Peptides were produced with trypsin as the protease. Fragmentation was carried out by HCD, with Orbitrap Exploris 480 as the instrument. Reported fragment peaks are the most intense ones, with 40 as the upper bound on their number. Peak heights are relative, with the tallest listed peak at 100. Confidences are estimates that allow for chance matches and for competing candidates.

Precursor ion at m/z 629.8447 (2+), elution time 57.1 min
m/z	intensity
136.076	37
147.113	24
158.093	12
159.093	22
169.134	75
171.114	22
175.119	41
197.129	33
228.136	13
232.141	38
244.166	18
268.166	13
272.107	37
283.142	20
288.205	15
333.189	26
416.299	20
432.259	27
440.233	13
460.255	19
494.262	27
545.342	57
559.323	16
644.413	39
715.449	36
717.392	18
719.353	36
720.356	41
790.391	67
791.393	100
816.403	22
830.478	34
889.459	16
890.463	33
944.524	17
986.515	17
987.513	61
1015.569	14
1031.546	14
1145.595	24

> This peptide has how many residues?
The peptide has 13 residues.

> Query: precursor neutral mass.
Evaluating 2 × (m/z − 1.00728) gives 1257.675 Da.

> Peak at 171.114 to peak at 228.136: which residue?
For a gap of 57.022, the match is glycine (G), with residue mass 57.021.

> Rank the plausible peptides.
LGGSNDAVLVTGR
ID confidence: 99%

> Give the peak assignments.
158.093 -> y1-NH3, 171.114 -> b2, 175.119 -> y1, 228.136 -> b3, 232.141 -> y2, 333.189 -> y3, 432.259 -> y4, 545.342 -> y5, 644.413 -> y6, 715.449 -> y7, 830.478 -> y8, 944.524 -> y9, 1031.546 -> y10, 1145.595 -> y12

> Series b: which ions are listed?
b2 and b3.

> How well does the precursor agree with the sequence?
Computed m/z 629.8411, giving +5.7 ppm error.

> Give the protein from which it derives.
Protein Skeletor (A0A8R2M9N1), residues 388 to 400; number of other genes with the same peptide: 3.